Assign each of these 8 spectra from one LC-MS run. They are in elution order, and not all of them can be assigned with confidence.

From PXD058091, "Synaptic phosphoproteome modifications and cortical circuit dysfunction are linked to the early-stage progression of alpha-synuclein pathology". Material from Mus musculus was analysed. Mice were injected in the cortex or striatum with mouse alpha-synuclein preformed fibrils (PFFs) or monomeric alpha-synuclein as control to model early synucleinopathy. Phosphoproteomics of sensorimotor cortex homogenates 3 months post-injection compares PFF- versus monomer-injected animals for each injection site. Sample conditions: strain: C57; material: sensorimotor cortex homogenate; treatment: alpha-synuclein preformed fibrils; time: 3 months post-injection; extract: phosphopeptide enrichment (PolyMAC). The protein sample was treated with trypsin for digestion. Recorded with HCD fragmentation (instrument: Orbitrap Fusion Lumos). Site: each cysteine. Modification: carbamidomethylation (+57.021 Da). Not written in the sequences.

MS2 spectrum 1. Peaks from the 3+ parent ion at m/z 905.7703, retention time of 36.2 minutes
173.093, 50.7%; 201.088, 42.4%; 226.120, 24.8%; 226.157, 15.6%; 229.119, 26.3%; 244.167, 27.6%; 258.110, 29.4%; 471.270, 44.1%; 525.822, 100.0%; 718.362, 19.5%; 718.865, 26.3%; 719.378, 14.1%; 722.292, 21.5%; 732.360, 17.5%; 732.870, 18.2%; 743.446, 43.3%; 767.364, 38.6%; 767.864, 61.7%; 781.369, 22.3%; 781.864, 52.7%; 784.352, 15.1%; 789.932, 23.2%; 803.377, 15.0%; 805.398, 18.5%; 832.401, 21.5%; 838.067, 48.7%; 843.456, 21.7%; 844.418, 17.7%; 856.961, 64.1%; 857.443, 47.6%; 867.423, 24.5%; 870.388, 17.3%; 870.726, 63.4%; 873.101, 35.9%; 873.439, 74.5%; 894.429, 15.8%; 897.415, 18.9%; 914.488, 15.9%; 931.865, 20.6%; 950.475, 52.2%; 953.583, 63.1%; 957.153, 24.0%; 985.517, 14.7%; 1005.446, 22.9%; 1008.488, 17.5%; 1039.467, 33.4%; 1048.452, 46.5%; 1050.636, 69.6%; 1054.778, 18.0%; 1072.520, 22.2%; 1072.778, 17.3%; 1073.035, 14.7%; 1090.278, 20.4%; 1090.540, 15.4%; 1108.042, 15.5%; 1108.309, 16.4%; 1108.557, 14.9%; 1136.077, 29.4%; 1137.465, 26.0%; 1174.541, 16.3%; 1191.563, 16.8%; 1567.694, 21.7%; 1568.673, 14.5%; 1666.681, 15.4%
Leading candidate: VEMPRQNS(ph)DPTSENPPLPTRIEK
Confidence: possible, 60%
Interpreted peaks:
229.119,b2+
525.822,y9++
743.446,y6+
784.352,b14-H3PO4++
789.932,y14++
953.583,y8+
1039.467,b9-H3PO4+
1050.636,y9+
1567.694,b14-H3PO4+

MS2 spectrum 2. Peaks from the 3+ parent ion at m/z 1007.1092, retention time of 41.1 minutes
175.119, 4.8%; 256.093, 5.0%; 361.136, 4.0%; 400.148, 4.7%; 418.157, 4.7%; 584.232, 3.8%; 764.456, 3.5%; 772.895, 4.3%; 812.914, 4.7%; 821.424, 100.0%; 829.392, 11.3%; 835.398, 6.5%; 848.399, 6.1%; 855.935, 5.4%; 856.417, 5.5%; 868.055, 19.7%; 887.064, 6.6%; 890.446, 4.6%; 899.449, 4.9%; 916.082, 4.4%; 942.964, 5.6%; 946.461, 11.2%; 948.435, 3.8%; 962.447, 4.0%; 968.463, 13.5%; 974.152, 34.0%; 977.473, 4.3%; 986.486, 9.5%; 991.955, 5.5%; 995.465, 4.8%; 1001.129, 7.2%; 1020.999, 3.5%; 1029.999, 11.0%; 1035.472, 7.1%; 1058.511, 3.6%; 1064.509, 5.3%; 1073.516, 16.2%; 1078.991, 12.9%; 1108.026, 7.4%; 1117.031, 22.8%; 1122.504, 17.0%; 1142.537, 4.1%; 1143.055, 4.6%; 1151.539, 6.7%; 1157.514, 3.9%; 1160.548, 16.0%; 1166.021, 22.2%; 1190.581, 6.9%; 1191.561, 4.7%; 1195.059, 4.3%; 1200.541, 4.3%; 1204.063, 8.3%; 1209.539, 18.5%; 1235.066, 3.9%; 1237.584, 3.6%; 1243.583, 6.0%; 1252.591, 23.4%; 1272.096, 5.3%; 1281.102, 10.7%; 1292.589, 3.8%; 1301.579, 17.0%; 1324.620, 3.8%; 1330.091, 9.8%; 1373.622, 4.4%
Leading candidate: ASDSGPSSSSSSSSS(ph)PPRTPFPYITCHR
Confidence: confident, 98%
Theoretical neutral mass: 3018.2815 Da; Precursor mass error: +8.0 ppm; Bonds covered: 14 of 27; Residues the ladder does not order: A1-S4, P6-S7, S14-S15, P17-T19, P20-F21, P22-H27
Interpreted peaks:
175.119,y1+
256.093,b3-H2O+
361.136,b4+
400.148,b5-H2O+
418.157,b5+
584.232,b7-H2O+
772.895,y12++
812.914,y13-NH3++
821.424,y13++
855.935,y14-H3PO4++
899.449,y15-H3PO4++
942.964,y16-H3PO4++
946.461,y7+
948.435,y15++
986.486,y17-H3PO4++
991.955,y16++
1029.999,y18-H3PO4++
1035.472,y17++
1073.516,y19-H3PO4++
1078.991,y18++
1117.031,y20-H3PO4++
1122.504,y19++
1157.514,y20-NH3++
1160.548,y21-H3PO4++
1166.021,y20++
1190.581,y9+
1200.541,y21-H2O++
1204.063,y22-H3PO4++
1209.539,y21++
1252.591,y23-H3PO4++
1281.102,y24-H3PO4++
1301.579,y23++
1324.620,y25-H3PO4++
1330.091,y24++

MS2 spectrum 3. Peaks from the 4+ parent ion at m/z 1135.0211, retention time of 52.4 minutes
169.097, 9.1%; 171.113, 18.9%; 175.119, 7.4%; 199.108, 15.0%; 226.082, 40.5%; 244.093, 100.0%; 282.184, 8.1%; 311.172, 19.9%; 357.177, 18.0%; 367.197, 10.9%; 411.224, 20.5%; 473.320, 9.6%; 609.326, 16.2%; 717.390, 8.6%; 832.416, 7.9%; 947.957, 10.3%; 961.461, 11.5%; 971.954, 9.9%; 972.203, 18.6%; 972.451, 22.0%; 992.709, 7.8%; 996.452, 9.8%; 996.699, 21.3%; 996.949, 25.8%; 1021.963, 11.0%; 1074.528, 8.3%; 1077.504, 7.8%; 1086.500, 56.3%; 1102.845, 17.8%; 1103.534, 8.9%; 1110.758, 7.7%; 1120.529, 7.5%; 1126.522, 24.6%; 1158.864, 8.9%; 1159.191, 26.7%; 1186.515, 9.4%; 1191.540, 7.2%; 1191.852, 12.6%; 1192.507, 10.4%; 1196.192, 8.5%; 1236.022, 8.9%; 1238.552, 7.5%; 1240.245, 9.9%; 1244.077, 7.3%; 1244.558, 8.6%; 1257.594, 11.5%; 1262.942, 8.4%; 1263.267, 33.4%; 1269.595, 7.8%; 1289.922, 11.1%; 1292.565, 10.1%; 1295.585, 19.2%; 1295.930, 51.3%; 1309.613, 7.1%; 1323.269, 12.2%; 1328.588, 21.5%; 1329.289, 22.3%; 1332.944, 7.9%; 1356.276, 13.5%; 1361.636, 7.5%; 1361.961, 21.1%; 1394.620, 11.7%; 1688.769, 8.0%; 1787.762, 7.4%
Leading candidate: ENIPT(ph)PALEPQTTVIHNPDGNKES(ph)TESSNTTIEDEDVKAR
Confidence: unlikely, 10%
Runners-up: ENIPT(ph)PALEPQTTVIHNPDGNKESTES(ph)SNTTIEDEDVKAR (unlikely, 10%); ENIPT(ph)PALEPQTTVIHNPDGNKESTESS(ph)NTTIEDEDVKAR (unlikely, 5%); ENIPT(ph)PALEPQTTVIHNPDGNKESTESSNTT(ph)IEDEDVKAR (unlikely, 5%)
The site of the modification is ambiguous.
Interpreted peaks (best match):
175.119,y1+
226.082,b2-H2O+
244.093,b2+
282.184,internal PAL
357.177,b3+
411.224,internal PALE
473.320,y4+
717.390,y6+
832.416,y7+
961.461,y8+
996.949,y18-H3PO4++
1186.515,y21-H2O++
1292.565,y23-H2O++

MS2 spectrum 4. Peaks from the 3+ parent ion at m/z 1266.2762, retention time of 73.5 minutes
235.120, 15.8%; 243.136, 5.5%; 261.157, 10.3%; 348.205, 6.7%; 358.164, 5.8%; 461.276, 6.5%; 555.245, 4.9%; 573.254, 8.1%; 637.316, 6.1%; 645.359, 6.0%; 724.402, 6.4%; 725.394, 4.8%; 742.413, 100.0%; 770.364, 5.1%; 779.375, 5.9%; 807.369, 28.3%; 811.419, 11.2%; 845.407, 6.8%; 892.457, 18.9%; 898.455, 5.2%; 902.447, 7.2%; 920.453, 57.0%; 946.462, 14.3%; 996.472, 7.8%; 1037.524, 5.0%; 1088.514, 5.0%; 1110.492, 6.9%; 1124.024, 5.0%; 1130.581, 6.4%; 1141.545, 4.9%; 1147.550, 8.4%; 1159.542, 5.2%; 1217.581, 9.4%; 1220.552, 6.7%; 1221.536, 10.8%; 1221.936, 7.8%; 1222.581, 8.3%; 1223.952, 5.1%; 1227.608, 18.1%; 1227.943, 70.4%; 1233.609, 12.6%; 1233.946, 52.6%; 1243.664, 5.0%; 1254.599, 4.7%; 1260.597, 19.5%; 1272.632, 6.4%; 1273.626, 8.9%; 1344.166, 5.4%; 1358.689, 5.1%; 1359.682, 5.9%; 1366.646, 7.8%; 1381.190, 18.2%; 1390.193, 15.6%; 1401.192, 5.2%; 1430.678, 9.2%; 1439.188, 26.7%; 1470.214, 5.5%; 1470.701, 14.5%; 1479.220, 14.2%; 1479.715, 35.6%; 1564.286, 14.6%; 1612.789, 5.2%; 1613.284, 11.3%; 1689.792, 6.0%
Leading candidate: IEDSQPHIPLIDDTDLEEDAALKQNSS(ph)PPSSLNK
Confidence: probable, 90%
Runners-up: IEDSQPHIPLIDDTDLEEDAALKQNS(ph)SPPSSLNK (unlikely, 5%)
The site of the modification is ambiguous.
Theoretical neutral mass: 3795.7728 Da; Precursor mass error: +8.9 ppm; Bonds covered: 19 of 33; Residues the ladder does not order: I1-E2, S4-Q5, P6-H7, P9-L10, D13-D15, L16-D19, K23-Q24, S26-S27, P29-S30, S31-L32, N33-K34
Interpreted peaks (best match):
235.120,internal PH
243.136,b2+
261.157,y2+
348.205,internal PHI
358.164,b3+
461.276,y4+
555.245,b5-H2O+
573.254,b5+
645.359,y6+
724.402,y7-H2O+
725.394,y7-NH3+
742.413,y7+
779.375,b14-NH3++
807.369,b7+
811.419,y15++
845.407,b15++
892.457,a8+
898.455,y9-H3PO4+
902.447,b8-H2O+
920.453,b8+
1088.514,b19++
1110.492,y10+
1124.024,b20++
1130.581,b10+
1159.542,b21++
1220.552,y11-H2O+
1221.536,y11-NH3+
1233.609,prec-H3PO4+++
1233.946,prec-H3PO4+++ isotope
1243.664,b11+
1260.597,prec-NH3+++
1344.166,b24++
1358.689,b12+
1359.682,b12+ isotope
1366.646,y12+
1390.193,y26-H3PO4++
1401.192,b25++
1430.678,y26-NH3++
1439.188,y26++
1479.220,b27-H3PO4++
1479.715,y13+
1612.789,y29++
1613.284,y29++ isotope
1689.792,b15+

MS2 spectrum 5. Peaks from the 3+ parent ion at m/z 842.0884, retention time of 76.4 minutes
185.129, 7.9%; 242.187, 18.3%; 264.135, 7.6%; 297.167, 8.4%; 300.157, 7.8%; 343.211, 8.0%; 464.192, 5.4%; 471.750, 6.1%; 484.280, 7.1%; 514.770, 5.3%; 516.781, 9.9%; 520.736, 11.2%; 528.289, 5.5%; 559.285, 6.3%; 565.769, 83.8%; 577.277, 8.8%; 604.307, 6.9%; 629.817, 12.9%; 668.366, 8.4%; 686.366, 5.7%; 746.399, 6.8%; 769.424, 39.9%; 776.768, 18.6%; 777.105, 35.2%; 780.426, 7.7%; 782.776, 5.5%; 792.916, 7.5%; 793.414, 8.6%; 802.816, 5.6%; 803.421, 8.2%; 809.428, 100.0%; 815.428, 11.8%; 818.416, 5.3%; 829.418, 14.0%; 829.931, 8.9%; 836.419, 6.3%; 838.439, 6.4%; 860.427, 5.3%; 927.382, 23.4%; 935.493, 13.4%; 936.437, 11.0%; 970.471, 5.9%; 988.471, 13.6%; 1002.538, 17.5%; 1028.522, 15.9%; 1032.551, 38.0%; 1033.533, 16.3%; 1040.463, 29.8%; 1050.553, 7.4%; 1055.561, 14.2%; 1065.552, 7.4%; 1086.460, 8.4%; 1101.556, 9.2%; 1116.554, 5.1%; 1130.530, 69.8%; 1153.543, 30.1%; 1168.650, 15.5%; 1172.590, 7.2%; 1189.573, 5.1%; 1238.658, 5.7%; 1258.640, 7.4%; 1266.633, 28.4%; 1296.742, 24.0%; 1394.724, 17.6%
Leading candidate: RAS(ph)GQAFELILKPPS(ph)PISEAPR
Confidence: confident, 99%
Theoretical neutral mass: 2523.2288 Da; Precursor mass error: +5.8 ppm; Bonds covered: 11 of 21; Residues the ladder does not order: R1-S3, G4-E8, P16-I17, S18-E19, A20-R22
Interpreted peaks:
242.187,internal LK
297.167,b3-H3PO4+
343.211,y3+
464.192,b8++
471.750,b9-H3PO4++
516.781,y10-H3PO4++
520.736,b9++
528.289,b10-H3PO4++
559.285,y5+
565.769,y10++
577.277,b10++
629.817,y11++
686.366,y12++
746.399,b13++
769.424,y7+
809.428,prec-H3PO4+++
836.419,prec-NH3+++
838.439,y8-H3PO4+
927.382,b8+
935.493,y9-H3PO4+
936.437,y8+
1028.522,y18-NH3++
1032.551,y10-H3PO4+
1040.463,b9+
1055.561,b10-H3PO4+
1065.552,y19++
1130.530,y10+
1153.543,b10+
1168.650,b11-H3PO4+
1258.640,y11+
1266.633,b11+
1296.742,b12-H3PO4+
1394.724,b12+

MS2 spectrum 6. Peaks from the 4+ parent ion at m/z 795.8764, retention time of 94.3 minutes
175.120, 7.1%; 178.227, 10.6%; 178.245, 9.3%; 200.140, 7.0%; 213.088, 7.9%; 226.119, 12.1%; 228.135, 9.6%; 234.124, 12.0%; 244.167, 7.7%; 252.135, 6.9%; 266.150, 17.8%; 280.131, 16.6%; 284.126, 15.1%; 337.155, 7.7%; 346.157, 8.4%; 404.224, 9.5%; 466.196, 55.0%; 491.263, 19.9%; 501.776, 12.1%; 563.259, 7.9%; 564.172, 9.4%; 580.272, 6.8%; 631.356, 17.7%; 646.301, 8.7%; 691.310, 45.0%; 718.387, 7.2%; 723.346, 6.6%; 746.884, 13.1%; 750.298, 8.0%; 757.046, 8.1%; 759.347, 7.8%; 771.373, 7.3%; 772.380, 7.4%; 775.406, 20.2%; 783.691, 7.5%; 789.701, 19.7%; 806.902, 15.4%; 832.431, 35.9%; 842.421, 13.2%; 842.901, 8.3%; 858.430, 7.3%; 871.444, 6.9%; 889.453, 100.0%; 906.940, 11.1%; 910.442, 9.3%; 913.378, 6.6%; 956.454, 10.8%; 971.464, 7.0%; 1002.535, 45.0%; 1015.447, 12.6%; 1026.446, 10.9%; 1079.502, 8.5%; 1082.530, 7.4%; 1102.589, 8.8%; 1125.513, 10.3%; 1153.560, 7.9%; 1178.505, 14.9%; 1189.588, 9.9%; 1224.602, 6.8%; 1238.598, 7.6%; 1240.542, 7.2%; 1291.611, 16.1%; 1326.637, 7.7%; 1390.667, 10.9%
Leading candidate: (ac)-AS(ph)PGEPQPPAPDTSSFDYLVIGGGSGGLASAR
Confidence: probable, 90%
Theoretical neutral mass: 3179.4449 Da; Precursor mass error: +9.9 ppm; Bonds covered: 9 of 31; Residues the ladder does not order: A1-E5, P6-V20, G26-L28, A29-A31
Interpreted peaks:
175.120,y1+
213.088,internal PD
226.119,internal PQ
228.135,internal IGG
266.150,internal PPA
280.131,b3-H3PO4+
284.126,internal PGE
337.155,b4-H3PO4+
404.224,y4+
466.196,b5-H3PO4+
491.263,internal PQPPA
501.776,y12++
564.172,b5+
631.356,y7+
691.310,b7-H3PO4+
718.387,y8+
771.373,prec-H3PO4++++
775.406,y9+
832.431,y10+
871.444,y11-H2O+
889.453,y11+
956.454,b10-H3PO4+
1002.535,y12+

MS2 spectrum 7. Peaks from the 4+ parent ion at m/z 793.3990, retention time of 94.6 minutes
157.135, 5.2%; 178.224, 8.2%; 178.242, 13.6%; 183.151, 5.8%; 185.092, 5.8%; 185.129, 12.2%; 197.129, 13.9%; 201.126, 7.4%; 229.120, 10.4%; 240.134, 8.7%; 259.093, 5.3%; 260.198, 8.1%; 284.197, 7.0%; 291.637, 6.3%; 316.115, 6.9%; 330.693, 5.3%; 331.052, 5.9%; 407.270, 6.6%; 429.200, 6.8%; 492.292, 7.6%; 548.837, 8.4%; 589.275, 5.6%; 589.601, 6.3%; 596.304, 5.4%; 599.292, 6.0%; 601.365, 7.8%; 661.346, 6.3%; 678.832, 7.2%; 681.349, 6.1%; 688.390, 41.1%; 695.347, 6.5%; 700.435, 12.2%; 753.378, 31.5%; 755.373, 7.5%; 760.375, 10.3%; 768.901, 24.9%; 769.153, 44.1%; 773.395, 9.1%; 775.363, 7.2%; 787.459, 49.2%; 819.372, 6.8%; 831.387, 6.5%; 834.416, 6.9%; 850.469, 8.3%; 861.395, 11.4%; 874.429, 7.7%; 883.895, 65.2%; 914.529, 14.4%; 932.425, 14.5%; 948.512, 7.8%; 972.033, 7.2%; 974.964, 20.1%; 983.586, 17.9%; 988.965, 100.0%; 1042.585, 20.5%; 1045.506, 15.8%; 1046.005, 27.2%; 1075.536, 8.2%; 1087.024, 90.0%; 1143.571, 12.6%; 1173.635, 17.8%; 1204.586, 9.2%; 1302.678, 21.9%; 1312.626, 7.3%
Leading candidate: RDVNNFDQDFTREEPILT(ph)LVDEAIIK
Confidence: probable, 90%
Theoretical neutral mass: 3169.5333 Da; Precursor mass error: +10.6 ppm; Bonds covered: 10 of 25; Residues the ladder does not order: R1-N5, F6-D7, Q8-E13, T18-L19, D21-I24, I25-K26
Interpreted peaks:
157.135,internal AI-CO
185.129,internal AI
259.093,internal EE
260.198,y2+
291.637,b5-NH3++
316.115,internal DEA
429.200,internal DEAI
492.292,y9-H3PO4++
548.837,y10-H3PO4++
589.601,b14+++
599.292,b5+
688.390,y6+
768.901,prec-H3PO4++++
769.153,prec-H3PO4++++ isotope
787.459,y7+
819.372,b13++
861.395,b7+
883.895,b14++
932.425,b15++
983.586,y9-H3PO4+
988.965,b16++
1045.506,b17++
1046.005,b17++ isotope
1087.024,b18-H3PO4++
1143.571,b19-H3PO4++
1204.586,y20-NH3++

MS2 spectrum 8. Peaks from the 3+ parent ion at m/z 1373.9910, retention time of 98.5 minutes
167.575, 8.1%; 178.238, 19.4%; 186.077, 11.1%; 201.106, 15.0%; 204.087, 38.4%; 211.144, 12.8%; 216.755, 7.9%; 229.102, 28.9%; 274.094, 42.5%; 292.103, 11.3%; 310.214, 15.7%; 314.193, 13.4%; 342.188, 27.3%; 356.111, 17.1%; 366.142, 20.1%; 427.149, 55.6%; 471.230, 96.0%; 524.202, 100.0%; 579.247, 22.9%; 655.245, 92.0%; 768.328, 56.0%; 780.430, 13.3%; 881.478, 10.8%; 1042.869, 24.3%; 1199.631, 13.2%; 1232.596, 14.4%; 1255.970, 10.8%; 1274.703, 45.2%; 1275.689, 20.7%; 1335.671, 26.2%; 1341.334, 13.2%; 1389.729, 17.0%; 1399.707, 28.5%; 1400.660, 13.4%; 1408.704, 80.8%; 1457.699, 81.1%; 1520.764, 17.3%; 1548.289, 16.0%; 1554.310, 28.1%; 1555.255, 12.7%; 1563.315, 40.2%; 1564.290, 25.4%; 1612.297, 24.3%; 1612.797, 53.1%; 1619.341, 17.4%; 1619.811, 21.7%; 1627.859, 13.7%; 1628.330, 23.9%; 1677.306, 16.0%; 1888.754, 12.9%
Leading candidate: (pyro)-QEDAPMIEPLVPEETKQS(ph)SGEKLMDGSEILSLLESAR
Confidence: unlikely, 35%
Runners-up: (pyro)-QEDAPMIEPLVPEETKQSS(ph)GEKLMDGSEILSLLESAR (unlikely, 35%); (pyro)-QEDAPMIEPLVPEET(ph)KQSSGEKLMDGSEILSLLESAR (unlikely, 15%)
The site of the modification is ambiguous.
Interpreted peaks (best match):
201.106,internal PM-CO
211.144,internal PL
229.102,internal PM
310.214,internal PLV
342.188,internal PMI
356.111,b3+
427.149,b4+
471.230,internal PMIE
524.202,b5+
655.245,b6+
768.328,b7+
881.478,y16++
1274.703,y12+
1341.334,prec-H3PO4+++
1389.729,y13+
1400.660,y25-NH3++
1408.704,y26-H3PO4++
1457.699,y26++
1520.764,y14+
1555.255,y28-NH3++
1563.315,y29-H3PO4++
1612.297,y29++
1612.797,y29++ isotope